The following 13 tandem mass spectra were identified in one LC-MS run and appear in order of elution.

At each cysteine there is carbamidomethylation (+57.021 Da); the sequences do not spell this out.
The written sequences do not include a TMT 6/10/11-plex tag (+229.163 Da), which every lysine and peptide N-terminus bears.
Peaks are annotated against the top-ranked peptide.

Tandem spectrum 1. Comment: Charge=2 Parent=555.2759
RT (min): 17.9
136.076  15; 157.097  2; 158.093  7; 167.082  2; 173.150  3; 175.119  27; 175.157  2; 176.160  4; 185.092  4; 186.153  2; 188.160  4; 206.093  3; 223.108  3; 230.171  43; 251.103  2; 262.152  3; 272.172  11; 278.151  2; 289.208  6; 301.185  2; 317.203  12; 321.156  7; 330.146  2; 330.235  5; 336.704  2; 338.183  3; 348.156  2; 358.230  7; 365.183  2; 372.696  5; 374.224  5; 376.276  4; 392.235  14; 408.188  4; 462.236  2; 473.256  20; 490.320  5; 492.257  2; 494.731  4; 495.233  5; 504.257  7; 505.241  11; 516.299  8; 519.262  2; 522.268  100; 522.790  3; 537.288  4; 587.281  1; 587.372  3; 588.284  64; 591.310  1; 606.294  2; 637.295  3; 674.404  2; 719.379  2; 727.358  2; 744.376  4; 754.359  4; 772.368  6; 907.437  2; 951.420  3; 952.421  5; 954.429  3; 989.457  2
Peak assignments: [(136.076, "imm Y"), (157.097, "internal PS-CO"), (158.093, "y1-NH3"), (167.082, "internal PS-H2O"), (175.119, "y1"), (185.092, "internal PS"), (223.108, "internal SY-CO"), (230.171, "intact tag"), (251.103, "internal SY"), (321.156, "y2-NH3"), (330.146, "internal PSY-H2O"), (330.235, "a1"), (338.183, "y2"), (348.156, "internal PSY"), (358.230, "b1"), (408.188, "y3-NH3"), (473.256, "b2"), (504.257, "y4-H2O"), (505.241, "y4-NH3"), (522.268, "y4"), (588.284, "b3"), (637.295, "y5"), (744.376, "a5"), (754.359, "b5-H2O"), (772.368, "b5")]
Ranking:
* QDDPSYR [99%]

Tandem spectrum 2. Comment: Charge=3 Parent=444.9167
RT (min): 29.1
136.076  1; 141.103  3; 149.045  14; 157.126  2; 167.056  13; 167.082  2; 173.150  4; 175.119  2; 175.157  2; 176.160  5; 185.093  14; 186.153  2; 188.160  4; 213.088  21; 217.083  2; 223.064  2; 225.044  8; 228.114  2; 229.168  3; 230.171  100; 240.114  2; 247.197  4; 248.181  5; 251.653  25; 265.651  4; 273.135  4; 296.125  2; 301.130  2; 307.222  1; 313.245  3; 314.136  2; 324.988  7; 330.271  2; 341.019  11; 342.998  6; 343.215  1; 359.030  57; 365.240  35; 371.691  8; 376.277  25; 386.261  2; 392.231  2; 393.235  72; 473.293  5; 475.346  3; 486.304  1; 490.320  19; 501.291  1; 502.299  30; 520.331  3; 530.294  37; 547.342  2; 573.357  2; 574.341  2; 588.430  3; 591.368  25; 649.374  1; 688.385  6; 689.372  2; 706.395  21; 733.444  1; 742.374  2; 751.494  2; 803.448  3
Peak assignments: [(136.076, "imm Y"), (185.093, "internal PD-CO"), (213.088, "internal PD"), (217.083, "internal DT"), (230.171, "intact tag"), (265.651, "b2++"), (296.125, "internal PDT-H2O"), (314.136, "internal PDT"), (365.240, "a1"), (371.691, "b4++"), (376.277, "y1"), (393.235, "b1"), (473.293, "y2-NH3"), (490.320, "y2"), (502.299, "a2"), (530.294, "b2"), (573.357, "y3-H2O"), (574.341, "y3-NH3"), (591.368, "y3"), (688.385, "y4-H2O"), (689.372, "y4-NH3"), (706.395, "y4"), (742.374, "b4"), (803.448, "y5")]
Ranking:
* YHPDTNK [99%]

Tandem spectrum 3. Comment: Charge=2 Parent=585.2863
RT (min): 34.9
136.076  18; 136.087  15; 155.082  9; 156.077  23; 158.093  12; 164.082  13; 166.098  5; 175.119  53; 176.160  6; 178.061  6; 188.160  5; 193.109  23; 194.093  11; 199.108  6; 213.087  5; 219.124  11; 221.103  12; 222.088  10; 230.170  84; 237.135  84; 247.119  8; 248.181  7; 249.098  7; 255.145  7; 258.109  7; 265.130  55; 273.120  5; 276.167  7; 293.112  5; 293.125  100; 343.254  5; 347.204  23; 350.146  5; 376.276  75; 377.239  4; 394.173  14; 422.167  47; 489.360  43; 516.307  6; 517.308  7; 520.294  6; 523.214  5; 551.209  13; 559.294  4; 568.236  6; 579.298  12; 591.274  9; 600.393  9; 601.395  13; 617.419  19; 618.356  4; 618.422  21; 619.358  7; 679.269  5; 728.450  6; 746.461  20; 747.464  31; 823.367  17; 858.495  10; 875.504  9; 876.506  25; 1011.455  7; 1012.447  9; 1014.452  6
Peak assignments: [(158.093, "y1-NH3"), (175.119, "y1"), (230.170, "intact tag"), (276.167, "y2"), (347.204, "y3"), (377.239, "b1"), (579.298, "b3"), (591.274, "y5"), (823.367, "b5")]
Ranking:
* FSDEDATR [90%]

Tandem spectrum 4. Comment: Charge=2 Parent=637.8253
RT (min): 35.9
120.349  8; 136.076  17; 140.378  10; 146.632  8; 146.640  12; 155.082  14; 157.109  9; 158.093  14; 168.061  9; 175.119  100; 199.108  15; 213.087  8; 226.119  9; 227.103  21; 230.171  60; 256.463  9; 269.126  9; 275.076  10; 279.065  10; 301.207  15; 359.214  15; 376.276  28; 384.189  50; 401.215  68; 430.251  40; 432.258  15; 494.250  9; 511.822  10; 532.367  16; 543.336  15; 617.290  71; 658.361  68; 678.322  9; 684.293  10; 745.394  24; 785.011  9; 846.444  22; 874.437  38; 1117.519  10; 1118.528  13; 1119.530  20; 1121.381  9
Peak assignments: [(157.109, "y1-H2O"), (158.093, "y1-NH3"), (175.119, "y1"), (199.108, "internal EP-CO"), (227.103, "internal EP"), (230.171, "intact tag"), (301.207, "b1"), (384.189, "y3-NH3"), (401.215, "y3"), (430.251, "b2"), (543.336, "b3"), (617.290, "y5"), (658.361, "b4"), (745.394, "b5"), (846.444, "a6"), (874.437, "b6")]
Ranking:
* AELDSEPER [99%]

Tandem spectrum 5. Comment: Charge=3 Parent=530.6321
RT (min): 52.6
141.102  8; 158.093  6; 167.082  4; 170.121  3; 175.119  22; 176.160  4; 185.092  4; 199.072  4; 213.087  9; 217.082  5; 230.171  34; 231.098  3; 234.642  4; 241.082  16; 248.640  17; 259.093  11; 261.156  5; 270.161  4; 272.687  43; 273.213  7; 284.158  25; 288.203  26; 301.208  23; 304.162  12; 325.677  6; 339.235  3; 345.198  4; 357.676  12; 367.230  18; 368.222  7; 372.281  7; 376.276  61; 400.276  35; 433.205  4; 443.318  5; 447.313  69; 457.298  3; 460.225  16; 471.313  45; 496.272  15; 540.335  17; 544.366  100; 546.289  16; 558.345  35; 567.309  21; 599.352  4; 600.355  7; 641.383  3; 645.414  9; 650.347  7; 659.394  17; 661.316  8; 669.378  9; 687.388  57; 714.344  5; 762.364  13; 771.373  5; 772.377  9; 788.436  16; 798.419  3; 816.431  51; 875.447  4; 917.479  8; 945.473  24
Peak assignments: [(199.072, "internal SE-H2O"), (213.087, "internal ET-H2O"), (217.082, "internal SE"), (230.171, "intact tag"), (231.098, "internal ET"), (241.082, "internal EE-H2O"), (259.093, "internal EE"), (272.687, "y3++"), (273.213, "a1"), (301.208, "b1"), (372.281, "a2"), (376.276, "y1"), (400.276, "b2"), (443.318, "a3"), (447.313, "y2"), (471.313, "b3"), (540.335, "b4-H2O"), (544.366, "y3"), (558.345, "b4"), (645.414, "y4"), (659.394, "a5"), (669.378, "b5-H2O"), (687.388, "b5"), (788.436, "a6"), (798.419, "b6-H2O"), (816.431, "b6"), (917.479, "a7"), (945.473, "b7")]
Ranking:
* AVASEEETPAK [99%]
Probable co-eluting peptide: HEAM(ox)ITDLEER [z=3] - y1 175.119, y2 304.162, y3 433.205, b2 496.272, y4 546.289, b3 567.309, y5 661.316, b4 714.344, y6 762.364, y7 875.447

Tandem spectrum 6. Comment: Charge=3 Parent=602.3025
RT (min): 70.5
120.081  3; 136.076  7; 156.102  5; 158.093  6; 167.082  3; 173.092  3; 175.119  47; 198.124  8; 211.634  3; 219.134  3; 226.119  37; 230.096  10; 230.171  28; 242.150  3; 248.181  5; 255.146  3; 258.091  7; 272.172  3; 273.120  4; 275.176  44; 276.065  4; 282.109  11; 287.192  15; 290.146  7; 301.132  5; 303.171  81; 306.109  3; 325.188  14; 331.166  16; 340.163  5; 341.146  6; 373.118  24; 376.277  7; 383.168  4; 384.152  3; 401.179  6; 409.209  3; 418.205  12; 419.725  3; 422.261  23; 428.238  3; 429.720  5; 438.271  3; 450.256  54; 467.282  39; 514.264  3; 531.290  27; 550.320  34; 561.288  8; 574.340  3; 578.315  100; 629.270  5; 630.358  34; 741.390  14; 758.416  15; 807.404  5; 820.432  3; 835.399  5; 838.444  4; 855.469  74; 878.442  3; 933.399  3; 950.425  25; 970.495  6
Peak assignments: [(136.076, "imm Y"), (158.093, "y1-NH3"), (175.119, "y1"), (198.124, "internal QP-CO"), (226.119, "internal QP"), (230.096, "internal PC-CO"), (230.171, "intact tag"), (242.150, "internal IQ"), (258.091, "internal PC"), (273.120, "y2-NH3"), (276.065, "internal CD"), (287.192, "b1"), (290.146, "y2"), (325.188, "internal PQV"), (341.146, "internal DPQ"), (373.118, "internal PCD"), (401.179, "y3-NH3"), (418.205, "y3"), (419.725, "y7-NH3++"), (422.261, "a2"), (428.238, "y7++"), (438.271, "internal PQVI"), (450.256, "b2"), (514.264, "y4-NH3"), (531.290, "y4"), (550.320, "a3"), (561.288, "b3-NH3"), (578.315, "b3"), (630.358, "y5"), (741.390, "y6-NH3"), (758.416, "y6"), (807.404, "a5"), (835.399, "b5"), (838.444, "y7-NH3"), (855.469, "y7"), (933.399, "b6-NH3"), (950.425, "b6"), (970.495, "y8")]
Ranking:
* GYQPCDPQVIQDR [99%]

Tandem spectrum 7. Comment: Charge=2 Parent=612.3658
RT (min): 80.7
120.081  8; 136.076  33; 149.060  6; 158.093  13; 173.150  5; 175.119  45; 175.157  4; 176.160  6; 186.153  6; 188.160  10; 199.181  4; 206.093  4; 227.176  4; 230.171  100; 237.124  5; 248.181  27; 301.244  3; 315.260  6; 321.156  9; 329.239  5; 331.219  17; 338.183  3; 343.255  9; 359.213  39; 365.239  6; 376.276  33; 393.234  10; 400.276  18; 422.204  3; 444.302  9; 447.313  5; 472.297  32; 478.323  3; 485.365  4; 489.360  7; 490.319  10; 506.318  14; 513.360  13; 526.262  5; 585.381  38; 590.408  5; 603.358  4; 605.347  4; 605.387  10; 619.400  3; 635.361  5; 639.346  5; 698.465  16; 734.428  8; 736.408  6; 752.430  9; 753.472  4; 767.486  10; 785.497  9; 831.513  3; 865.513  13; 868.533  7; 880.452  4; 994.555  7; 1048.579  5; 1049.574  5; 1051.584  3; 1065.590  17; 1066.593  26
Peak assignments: [(136.076, "imm Y"), (158.093, "y1-NH3"), (175.119, "y1"), (199.181, "internal II-CO"), (227.176, "internal II"), (230.171, "intact tag"), (321.156, "y2-NH3"), (331.219, "a1"), (338.183, "y2"), (359.213, "b1"), (422.204, "y3-NH3"), (444.302, "a2"), (472.297, "b2"), (526.262, "y4"), (585.381, "b3"), (603.358, "parent-H2O++"), (639.346, "y5"), (698.465, "b4"), (752.430, "y6"), (767.486, "b5-H2O"), (785.497, "b5"), (865.513, "y7"), (868.533, "b6-H2O")]
Ranking:
* EIIISTYR [99%]

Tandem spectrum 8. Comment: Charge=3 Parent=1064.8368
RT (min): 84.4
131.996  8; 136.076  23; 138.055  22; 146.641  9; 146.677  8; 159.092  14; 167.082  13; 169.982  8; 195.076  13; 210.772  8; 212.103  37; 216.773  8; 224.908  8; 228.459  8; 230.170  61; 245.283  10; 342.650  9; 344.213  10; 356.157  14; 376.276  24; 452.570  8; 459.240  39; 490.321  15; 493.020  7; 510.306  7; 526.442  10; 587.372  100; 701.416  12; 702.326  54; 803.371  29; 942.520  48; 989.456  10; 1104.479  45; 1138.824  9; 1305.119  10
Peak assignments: [(136.076, "imm Y"), (159.092, "imm W"), (212.103, "internal NP"), (230.170, "intact tag"), (344.213, "b1"), (356.157, "internal PGSN"), (376.276, "y1"), (459.240, "b2"), (490.321, "y2"), (587.372, "y3"), (701.416, "y4"), (702.326, "b4"), (803.371, "b5"), (942.520, "y7"), (989.456, "b6"), (1104.479, "b7")]
Ranking:
* NDQDTWDYTNPNLSGQGDPGSNPNK [90%]

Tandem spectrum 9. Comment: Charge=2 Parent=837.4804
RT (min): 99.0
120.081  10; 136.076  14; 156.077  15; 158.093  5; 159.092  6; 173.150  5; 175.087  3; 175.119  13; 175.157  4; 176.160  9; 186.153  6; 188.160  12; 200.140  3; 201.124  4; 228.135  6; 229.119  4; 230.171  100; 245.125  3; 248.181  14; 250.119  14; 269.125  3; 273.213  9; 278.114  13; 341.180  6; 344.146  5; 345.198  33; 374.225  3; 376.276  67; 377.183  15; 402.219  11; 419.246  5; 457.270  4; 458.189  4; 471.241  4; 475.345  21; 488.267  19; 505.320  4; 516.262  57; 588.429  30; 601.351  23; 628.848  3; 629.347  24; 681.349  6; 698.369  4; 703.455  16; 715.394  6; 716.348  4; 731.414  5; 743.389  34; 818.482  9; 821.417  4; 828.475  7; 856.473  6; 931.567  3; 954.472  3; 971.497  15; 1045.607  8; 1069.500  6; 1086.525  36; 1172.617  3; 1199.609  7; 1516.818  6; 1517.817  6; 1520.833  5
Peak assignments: [(200.140, "internal NI-CO"), (201.124, "internal ID-CO"), (228.135, "internal NI"), (229.119, "internal ID"), (230.171, "intact tag"), (344.146, "internal IDD"), (345.198, "b1"), (374.225, "a2"), (376.276, "y1"), (402.219, "b2"), (458.189, "internal NIDD"), (475.345, "y2"), (488.267, "a3"), (516.262, "b3"), (588.429, "y3"), (601.351, "a4"), (629.347, "b4"), (703.455, "y4"), (715.394, "a5"), (743.389, "b5"), (818.482, "y5"), (828.475, "parent-H2O++"), (856.473, "b6"), (931.567, "y6"), (954.472, "b7-NH3"), (971.497, "b7"), (1045.607, "y7"), (1069.500, "b8-NH3"), (1086.525, "b8"), (1199.609, "b9")]
Ranking:
* DGNINIDDLVK [99%]

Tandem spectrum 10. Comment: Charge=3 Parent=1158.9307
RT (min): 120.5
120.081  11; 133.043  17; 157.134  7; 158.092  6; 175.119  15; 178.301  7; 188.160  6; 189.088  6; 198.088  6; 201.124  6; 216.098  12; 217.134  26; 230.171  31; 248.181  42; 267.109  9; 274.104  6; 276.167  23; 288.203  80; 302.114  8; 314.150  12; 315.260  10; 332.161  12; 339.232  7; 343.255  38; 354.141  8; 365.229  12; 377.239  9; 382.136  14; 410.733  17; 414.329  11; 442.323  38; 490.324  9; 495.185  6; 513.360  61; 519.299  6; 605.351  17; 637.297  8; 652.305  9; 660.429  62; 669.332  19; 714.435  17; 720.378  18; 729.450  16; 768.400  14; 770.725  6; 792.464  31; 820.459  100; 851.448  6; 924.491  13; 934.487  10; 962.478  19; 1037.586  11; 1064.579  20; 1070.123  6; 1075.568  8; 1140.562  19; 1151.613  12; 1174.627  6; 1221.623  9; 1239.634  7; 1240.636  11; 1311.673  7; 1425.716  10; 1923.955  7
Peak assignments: [(120.081, "imm F"), (133.043, "imm C(cam)"), (158.092, "y1-NH3"), (175.119, "y1"), (198.088, "internal SQ-H2O"), (216.098, "internal SQ"), (230.171, "intact tag"), (267.109, "internal HE"), (274.104, "internal SEG"), (288.203, "y2"), (314.150, "internal PFS-H2O"), (315.260, "a1"), (332.161, "internal PFS"), (343.255, "b1"), (382.136, "internal HED"), (414.329, "a2"), (442.323, "b2"), (513.360, "b3"), (652.305, "y5-NH3"), (660.429, "b4"), (669.332, "y5"), (768.400, "y6"), (792.464, "a5"), (820.459, "b5"), (924.491, "y8"), (1064.579, "b7"), (1140.562, "y10"), (1151.613, "b8"), (1221.623, "y11-H2O"), (1239.634, "y11"), (1240.636, "y11 isotope")]
Ranking:
* LVAFCPFSSSQVALENANAVSEGVVHEDLR [90%]

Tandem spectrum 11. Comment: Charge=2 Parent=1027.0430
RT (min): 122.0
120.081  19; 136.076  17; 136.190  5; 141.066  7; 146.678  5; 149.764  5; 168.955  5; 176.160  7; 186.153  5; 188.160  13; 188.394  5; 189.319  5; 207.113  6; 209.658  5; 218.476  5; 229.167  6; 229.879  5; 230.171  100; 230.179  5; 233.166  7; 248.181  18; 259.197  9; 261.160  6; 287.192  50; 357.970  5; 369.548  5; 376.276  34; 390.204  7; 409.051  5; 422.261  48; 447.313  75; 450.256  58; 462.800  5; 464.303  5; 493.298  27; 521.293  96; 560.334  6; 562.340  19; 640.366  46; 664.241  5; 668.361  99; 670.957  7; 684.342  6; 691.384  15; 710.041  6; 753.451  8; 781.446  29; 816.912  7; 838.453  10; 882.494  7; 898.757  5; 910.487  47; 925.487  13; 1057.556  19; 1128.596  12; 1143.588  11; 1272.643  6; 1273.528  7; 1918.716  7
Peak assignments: [(120.081, "imm F"), (136.076, "imm Y"), (230.171, "intact tag"), (233.166, "internal FI-CO"), (259.197, "a1"), (261.160, "internal FI"), (287.192, "b1"), (376.276, "y1"), (390.204, "internal FIE"), (422.261, "a2"), (447.313, "y2"), (450.256, "b2"), (493.298, "a3"), (521.293, "b3"), (562.340, "y3"), (640.366, "a4"), (668.361, "b4"), (691.384, "y4"), (753.451, "a5"), (781.446, "b5"), (838.453, "y5"), (882.494, "a6"), (910.487, "b6"), (925.487, "y6"), (1057.556, "b7"), (1128.596, "b8"), (1143.588, "y8"), (1272.643, "y9")]
Ranking:
* GYAFIEFASFEDAK [99%]

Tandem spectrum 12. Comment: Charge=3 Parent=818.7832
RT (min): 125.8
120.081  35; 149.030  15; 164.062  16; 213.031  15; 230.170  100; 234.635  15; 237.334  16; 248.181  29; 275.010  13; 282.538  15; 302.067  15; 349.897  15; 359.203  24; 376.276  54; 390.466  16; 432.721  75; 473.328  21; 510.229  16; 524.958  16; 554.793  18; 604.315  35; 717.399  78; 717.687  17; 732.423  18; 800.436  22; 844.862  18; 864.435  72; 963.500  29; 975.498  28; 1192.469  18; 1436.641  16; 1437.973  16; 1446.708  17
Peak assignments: [(230.170, "intact tag"), (376.276, "y1"), (604.315, "b4"), (717.399, "b5"), (800.436, "b6-CH4SO"), (864.435, "b6"), (963.500, "b7"), (975.498, "y7-CH4SO")]
Ranking:
* TASDLM(ox)VLLLLGDESM(ox)QK [90%]

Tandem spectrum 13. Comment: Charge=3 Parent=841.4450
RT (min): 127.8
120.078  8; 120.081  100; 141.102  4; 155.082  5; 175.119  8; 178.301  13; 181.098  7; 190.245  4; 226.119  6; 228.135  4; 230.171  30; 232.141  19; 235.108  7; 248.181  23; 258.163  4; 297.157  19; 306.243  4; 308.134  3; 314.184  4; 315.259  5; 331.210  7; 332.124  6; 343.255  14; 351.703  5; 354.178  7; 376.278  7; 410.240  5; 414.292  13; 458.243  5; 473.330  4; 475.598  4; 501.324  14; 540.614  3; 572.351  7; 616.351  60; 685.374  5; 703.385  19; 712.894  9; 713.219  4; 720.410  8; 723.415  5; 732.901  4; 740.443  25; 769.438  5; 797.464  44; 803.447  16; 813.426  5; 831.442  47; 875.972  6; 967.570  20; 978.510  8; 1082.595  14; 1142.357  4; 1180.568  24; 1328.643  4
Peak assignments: [(120.081, "imm F"), (155.082, "internal GP"), (175.119, "y1"), (226.119, "internal GPA"), (228.135, "internal GLG"), (230.171, "intact tag"), (232.141, "y2"), (235.108, "internal FS"), (297.157, "internal PAQ"), (314.184, "y3-NH3"), (315.259, "a1"), (331.210, "y3"), (343.255, "b1"), (354.178, "internal GPAQ"), (410.240, "internal PAQL"), (414.292, "b2"), (473.330, "a3"), (501.324, "b3"), (572.351, "y5"), (616.351, "b4"), (685.374, "b5-H2O"), (703.385, "b5"), (723.415, "y7-NH3"), (740.443, "y7"), (797.464, "y8"), (803.447, "a6"), (813.426, "b6-H2O"), (831.442, "b6"), (967.570, "y10"), (978.510, "b7"), (1082.595, "y11"), (1180.568, "b9")]
Ranking:
* LASDSQFSDFLDGLGPAQLVGR [99%]

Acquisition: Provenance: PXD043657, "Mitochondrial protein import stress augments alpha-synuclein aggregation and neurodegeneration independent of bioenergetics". The biological material was derived from Mus musculus. Triton X-100 insoluble spinal cord fraction, EasyPep trypsin/Lys-C digestion, TMT labelling, pooled, high-pH reversed-phase fractionation into 8 fractions, 135 min nanoLC gradient, Orbitrap Fusion Lumos, MS2 at 50k resolution. Experimental condition: material: spinal cord, Triton X-100 insoluble fraction; extract: 0.5% Triton X-100 insoluble fraction. Digestion was done with trypsin. MS/MS acquired on Orbitrap Fusion Lumos.